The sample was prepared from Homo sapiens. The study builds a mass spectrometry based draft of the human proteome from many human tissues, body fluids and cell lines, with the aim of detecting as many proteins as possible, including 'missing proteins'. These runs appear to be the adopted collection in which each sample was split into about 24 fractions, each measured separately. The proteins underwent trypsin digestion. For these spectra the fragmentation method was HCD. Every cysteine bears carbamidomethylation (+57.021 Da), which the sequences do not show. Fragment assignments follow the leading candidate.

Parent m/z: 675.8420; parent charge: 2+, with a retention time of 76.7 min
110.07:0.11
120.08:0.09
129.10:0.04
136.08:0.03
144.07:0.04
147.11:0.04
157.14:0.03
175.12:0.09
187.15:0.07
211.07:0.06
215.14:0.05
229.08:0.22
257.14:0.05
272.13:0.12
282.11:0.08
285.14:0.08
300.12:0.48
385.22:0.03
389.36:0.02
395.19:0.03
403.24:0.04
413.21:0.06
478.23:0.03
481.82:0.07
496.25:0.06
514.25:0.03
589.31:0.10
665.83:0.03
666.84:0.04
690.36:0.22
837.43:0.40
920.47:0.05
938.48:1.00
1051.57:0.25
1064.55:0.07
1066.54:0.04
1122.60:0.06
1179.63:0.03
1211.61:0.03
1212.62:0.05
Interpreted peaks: F immonium 120.08, a1 144.07, y1 175.12, internal IT-CO 187.15, b2-H2O 211.07, internal IT 215.14, b2 229.08, a3 272.13, b3-H2O 282.11, b3 300.12, b4-H2O 395.19, y3 403.24, b4 413.21, b5-H2O 496.25, b5 514.25, y4 589.31, p-H2O²⁺ 666.84, y5 690.36, y6 837.43, y7-H2O 920.47, y7 938.48, y8 1051.57, y9 1122.60, y10 1179.63
Proposed peptide: [Acetyl]-EGAITFTWVER, confident
Modified residues: acetylation on the N-terminus; Chemical formula: C62H91N15O19; Mass error: +5.8 ppm; Cleavages seen: 9 of 10; Neutral mass: 1349.669 Da; Residues the ladder does not order: V9-E10